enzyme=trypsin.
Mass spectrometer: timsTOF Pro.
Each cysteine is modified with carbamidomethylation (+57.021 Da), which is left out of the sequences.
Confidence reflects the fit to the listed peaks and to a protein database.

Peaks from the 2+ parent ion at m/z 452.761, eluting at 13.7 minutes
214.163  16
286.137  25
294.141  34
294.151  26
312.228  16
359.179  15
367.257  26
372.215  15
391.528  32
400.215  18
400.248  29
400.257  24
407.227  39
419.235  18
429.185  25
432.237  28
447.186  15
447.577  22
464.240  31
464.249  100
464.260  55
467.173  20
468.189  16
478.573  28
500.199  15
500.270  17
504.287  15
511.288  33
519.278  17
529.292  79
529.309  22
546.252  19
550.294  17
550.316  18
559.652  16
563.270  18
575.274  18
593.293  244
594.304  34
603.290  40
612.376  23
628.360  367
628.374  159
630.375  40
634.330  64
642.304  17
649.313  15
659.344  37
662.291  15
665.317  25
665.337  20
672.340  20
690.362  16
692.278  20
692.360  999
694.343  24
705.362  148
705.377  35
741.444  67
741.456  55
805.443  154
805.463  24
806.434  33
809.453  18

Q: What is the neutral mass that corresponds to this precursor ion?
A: Computed: 903.507 Da. Method: (m/z − 1.00728) × 2.

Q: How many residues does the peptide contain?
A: Its length is 8 residues.

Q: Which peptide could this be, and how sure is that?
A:
* VIVEGLM(+15.99)K [high, 99%]

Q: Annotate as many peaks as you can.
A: y(2) 294.151, y(3) 407.227, y(4) 464.249, y(5) 593.293, y(6) 692.360, y(7) 805.443, b(3) 312.228, y(5)-CH4SO 529.292, y(5)-H2O 575.274, y(6)-CH4SO 628.360, y(7)-CH4SO 741.444, int(VEG) 286.137, int(EGLM(+15.99)) 447.186